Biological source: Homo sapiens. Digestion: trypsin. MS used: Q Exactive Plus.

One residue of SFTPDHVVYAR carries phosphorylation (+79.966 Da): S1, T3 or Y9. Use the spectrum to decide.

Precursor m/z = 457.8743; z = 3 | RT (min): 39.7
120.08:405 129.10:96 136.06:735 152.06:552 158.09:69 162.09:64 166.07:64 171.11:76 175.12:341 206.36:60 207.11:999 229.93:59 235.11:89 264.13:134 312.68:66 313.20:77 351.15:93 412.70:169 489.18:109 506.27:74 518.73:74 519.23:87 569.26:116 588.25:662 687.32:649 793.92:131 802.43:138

The residue carrying it is Y9: SFTPDHVVY[+79.9663]AR. When tested against y_6^2 at 412.70, y_4 at 588.25 and y_5 at 687.32, the placement at Y9 holds and the placement at T3 does not. A fit to y_6^2 at 412.70, y_4 at 588.25 and y_5 at 687.32 is obtained with Y9 and not with S1.

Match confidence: 99%
What each peak is: {"immonium F": 120.08, "y_1-17": 158.09, "y_1": 175.12, "a_2": 207.11, "b_2": 235.11, "y_6^2": 412.70, "y_3": 489.18, "y_8^2": 518.73, "y_8^2 isotope": 519.23, "y_9^2": 569.26, "y_4": 588.25, "y_5": 687.32}